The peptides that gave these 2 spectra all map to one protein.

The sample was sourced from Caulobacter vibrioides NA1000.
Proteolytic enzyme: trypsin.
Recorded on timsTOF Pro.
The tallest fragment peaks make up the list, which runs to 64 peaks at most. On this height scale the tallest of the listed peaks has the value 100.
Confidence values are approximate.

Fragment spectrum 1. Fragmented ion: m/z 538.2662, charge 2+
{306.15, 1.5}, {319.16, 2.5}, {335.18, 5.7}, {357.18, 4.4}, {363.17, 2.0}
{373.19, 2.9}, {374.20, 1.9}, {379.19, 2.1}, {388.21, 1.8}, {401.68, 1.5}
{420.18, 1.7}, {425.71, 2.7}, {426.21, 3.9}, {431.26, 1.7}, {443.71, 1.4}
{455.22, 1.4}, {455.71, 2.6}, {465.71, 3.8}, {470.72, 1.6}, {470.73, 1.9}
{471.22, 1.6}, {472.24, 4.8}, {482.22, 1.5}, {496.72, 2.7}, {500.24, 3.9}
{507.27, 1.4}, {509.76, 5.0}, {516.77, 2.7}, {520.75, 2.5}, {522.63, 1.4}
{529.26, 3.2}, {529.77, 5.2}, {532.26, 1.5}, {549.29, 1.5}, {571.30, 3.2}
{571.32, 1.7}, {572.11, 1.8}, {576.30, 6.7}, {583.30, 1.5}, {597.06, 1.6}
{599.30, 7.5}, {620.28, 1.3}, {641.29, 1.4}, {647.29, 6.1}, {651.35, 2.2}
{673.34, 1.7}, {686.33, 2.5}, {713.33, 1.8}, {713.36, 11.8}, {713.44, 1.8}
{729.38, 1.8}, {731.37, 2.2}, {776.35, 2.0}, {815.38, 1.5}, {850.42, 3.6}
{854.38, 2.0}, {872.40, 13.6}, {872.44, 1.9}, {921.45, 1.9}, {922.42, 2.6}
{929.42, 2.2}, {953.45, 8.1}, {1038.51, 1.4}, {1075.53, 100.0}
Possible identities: {"GPAHHVSADGK": 0.99}
Peak assignments: 306.15 is int(PAH), 319.16 is y3, 335.18 is a4, 357.18 is y7++, 363.17 is b4, 379.19 is b8++, 425.71 is y8++, 472.24 is a5, 482.22 is b5-H2O, 500.24 is b5, 509.76 is y10++, 529.26 is prec-H2O++, 571.30 is a6, 576.30 is y6, 599.30 is b6, 686.33 is b7, 713.36 is y7, 850.42 is y8, 854.38 is b9-H2O, 872.40 is b9, 921.45 is y9, 929.42 is b10, 1075.53 is prec

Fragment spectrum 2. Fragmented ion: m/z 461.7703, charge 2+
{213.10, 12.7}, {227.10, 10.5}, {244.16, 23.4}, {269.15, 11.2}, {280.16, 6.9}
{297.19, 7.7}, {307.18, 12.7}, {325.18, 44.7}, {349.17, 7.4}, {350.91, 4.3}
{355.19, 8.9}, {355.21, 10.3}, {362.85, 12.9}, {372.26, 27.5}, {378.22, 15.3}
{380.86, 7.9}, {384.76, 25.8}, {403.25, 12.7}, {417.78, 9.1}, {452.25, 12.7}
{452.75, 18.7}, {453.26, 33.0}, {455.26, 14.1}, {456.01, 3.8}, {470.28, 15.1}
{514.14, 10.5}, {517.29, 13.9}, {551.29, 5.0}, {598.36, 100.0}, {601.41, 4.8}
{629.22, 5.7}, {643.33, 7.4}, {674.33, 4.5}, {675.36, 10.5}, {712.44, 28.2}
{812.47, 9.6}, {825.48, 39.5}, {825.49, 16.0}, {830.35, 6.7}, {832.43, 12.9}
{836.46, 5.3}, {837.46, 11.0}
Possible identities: {"PNLPEKPK": 0.85, "none of these": 0.15}
Peak assignments: 227.10 is int(PE), 244.16 is y2, 297.19 is a3, 307.18 is b3-H2O, 325.18 is b3, 372.26 is y3, 453.26 is prec-NH3++, 551.29 is b5, 598.36 is y5, 825.48 is y7

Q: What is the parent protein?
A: NADH-quinone oxidoreductase chain E (nuoE, A0A0H3C808).

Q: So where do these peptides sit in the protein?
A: GPAHHVSADGK (119-129), PNLPEKPK (212-219).

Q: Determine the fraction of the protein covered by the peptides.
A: Coverage by residue: 19 of 228 (8%).